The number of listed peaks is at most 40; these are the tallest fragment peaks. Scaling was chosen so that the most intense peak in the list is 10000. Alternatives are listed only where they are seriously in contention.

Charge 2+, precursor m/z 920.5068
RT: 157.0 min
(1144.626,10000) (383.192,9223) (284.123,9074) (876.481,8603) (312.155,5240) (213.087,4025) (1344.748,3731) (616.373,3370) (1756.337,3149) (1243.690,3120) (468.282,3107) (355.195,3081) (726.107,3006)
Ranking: {"APDVLTVSAADALALLDGK": "90%"}
PTMs: none | Molecular formula: C81H138N20O28 | Calculated mass: 1838.9989 Da | Explained intensity: 87% | Bonds covered: 6 of 18 | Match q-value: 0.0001 | Protein's organism: Chlamydomonas reinhardtii | Measured neutral mass: 1838.999 Da | Residues whose order the peaks leave open: A1-D3, S8-L13, A14-K19
Explained peaks: 213.087 int. PD | 284.123 b3 | 312.155 int. PDV | 355.195 a4 | 383.192 b4 | 616.373 y6 | 876.481 y18-NH3 2+ | 1144.626 y12 | 1243.690 y13 | 1344.748 y14

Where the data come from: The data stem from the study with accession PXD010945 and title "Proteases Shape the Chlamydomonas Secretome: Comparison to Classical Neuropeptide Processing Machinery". Species of origin: Chlamydomonas reinhardtii. Experimental condition: material: soluble secretome of mating gametes; extract: SDS-PAGE gel slice, tryptic digest. Digestion: trypsin. Instrument = Orbitrap Fusion.